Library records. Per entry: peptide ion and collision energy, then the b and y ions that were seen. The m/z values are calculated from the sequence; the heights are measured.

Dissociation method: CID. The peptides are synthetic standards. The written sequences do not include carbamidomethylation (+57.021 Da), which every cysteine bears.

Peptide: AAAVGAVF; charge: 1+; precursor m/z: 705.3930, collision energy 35
313.187	2	b4+
370.208	4	b5+
393.213	4	y4+
441.246	41	b6+
492.282	8	y5+
540.314	100	b7+
563.319	3	y6+
634.356	2	y7+

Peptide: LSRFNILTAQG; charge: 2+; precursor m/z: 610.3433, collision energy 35
204.098	14	y2+
275.135	11	y3+
357.224	3	b3+
376.183	19	y4+
422.756	1	b7++
473.279	12	b8++
489.267	23	y5+
504.293	2	b4+
508.798	20	b9++
510.285	1	y9++
553.801	3	y10++
572.827	100	b10++
602.351	14	y6+
618.336	6	b5+
716.394	2	y7+
731.420	40	b6+
844.504	71	b7+
863.462	3	y8+
945.552	40	b8+
1016.589	52	b9+
1019.563	2	y9+

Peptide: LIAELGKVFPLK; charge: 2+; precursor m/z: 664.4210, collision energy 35
227.175	10	b2+
260.197	3	y2+
298.213	6	b3+
357.250	32	y3+
427.255	20	b4+
451.297	11	y8++
486.300	3	b9++
504.318	25	y4+
515.818	8	y9++
534.826	2	b10++
540.339	7	b5+
551.337	100	y10++
591.368	1	b11++
597.361	4	b6+
603.386	15	y5+
607.879	14	y11++
725.456	6	b7+
731.481	12	y6+
788.503	69	y7+
824.524	22	b8+
901.587	35	y8+
971.592	34	b9+
1030.630	15	y9+
1068.645	2	b10+
1101.667	48	y10+
1181.729	15	b11+

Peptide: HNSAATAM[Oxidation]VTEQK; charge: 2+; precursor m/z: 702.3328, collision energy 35
252.109	37	b2+
275.171	9	y2+
339.141	9	b3+
404.214	6	y3+
410.178	9	b4+
481.215	14	b5+
497.747	6	y9++
505.262	20	y4+
565.251	6	b11++
582.263	14	b6+
604.330	11	y5+
633.803	6	y12++
653.300	17	b7+
751.365	11	y6+
800.336	9	b8+
822.403	20	y7+
899.404	17	b9+
923.450	34	y8+
994.487	40	y9+
1000.452	9	b10+
1065.525	40	y10+
1129.494	29	b11+
1152.557	100	y11+
1257.553	9	b12+
1266.599	34	y12+

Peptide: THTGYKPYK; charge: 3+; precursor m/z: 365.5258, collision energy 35
147.113	11	y1+
204.118	23	y3++
239.114	36	b2+
268.166	3	y4++
280.627	1	b5++
310.176	8	y2+
340.162	10	b3+
344.674	28	b6++
349.697	18	y5++
378.208	15	y6++
393.201	2	b7++
397.183	6	b4+
407.229	100	y3+
428.732	82	y7++
474.732	32	b8++
497.261	40	y8++
535.324	3	y4+
560.246	37	b5+
688.341	5	b6+
698.387	1	y5+
755.409	1	y6+

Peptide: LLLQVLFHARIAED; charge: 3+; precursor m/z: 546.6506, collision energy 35
227.175	7	b2+
340.259	2	b3+
406.206	3	y7++
447.209	5	y4+
468.318	3	b4+
479.741	17	y8++
518.321	58	b9++
536.283	3	y9++
585.817	4	y10++
596.372	3	b10++
649.846	11	y11++
652.914	5	b11++
688.432	11	b12++
706.388	100	y12++
752.954	7	b13++
762.930	9	y13++

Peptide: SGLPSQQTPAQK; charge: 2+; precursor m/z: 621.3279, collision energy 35
258.145	3	b3+
442.230	1	b5+
443.261	22	y4+
444.233	4	y8++
492.759	100	y9++
544.309	7	y5+
549.301	10	y10++
570.288	3	b6+
672.367	4	y6+
698.347	3	b7+
799.394	10	b8+
800.426	6	y7+
887.458	3	y8+
967.484	2	b10+
984.511	17	y9+
1095.543	4	b11+

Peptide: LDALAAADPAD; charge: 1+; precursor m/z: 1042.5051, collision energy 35
300.155	1	b3+
302.135	2	y3+
413.239	2	b4+
417.162	2	y4+
484.277	6	b5+
555.314	16	b6+
559.236	7	y6+
626.351	23	b7+
630.273	8	y7+
741.378	100	b8+
743.357	3	y8+
814.394	2	y9+
838.430	4	b9+
909.468	23	b10+

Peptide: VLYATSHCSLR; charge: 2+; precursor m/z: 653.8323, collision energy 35
213.160	4	b2+
336.666	3	y5++
375.235	5	y3+
376.223	8	b3+
380.182	1	y6++
430.706	9	y7++
447.260	3	b4+
466.718	13	b8++
535.266	17	y4+
548.308	100	b5+
604.298	21	y10++
635.340	5	b6+
672.325	21	y5+
759.357	33	y6+
772.399	4	b7+
860.404	42	y7+
931.441	29	y8+
932.429	12	b8+
1019.461	1	b9+
1094.505	26	y9+
1132.546	3	b10+

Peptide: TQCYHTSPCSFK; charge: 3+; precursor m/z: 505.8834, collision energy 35
230.114	10	b2+
319.652	2	y5++
345.637	3	b5++
390.144	2	b3+
396.161	2	b6++
413.692	1	y7++
439.677	3	b7++
482.221	13	y8++
488.203	30	b8++
563.753	8	y9++
638.297	8	y5+
643.768	100	y10++
685.269	1	b11++
690.266	5	b5+
707.798	10	y11++
725.329	4	y6+
826.376	4	y7+

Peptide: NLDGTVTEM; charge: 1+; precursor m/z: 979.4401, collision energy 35
343.161	2	b3+
380.149	7	y3+
479.217	8	y4+
501.230	21	b5+
580.265	4	y5+
600.299	61	b6+
637.286	11	y6+
701.346	39	b7+
752.313	21	y7+
830.389	100	b8+
865.397	7	y8+

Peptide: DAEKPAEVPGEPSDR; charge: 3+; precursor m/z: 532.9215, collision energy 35
237.619	2	y4++
371.174	2	b7++
379.177	100	y7++
420.709	17	b8++
428.712	6	y8++
469.235	4	b9++
474.231	21	y4+
497.746	3	b10++
562.267	17	b11++
603.273	3	y5+
612.299	3	b6+
654.309	1	b13++
660.295	9	y6+
705.847	3	y13++
741.341	14	b7+
757.348	26	y7+
840.410	56	b8+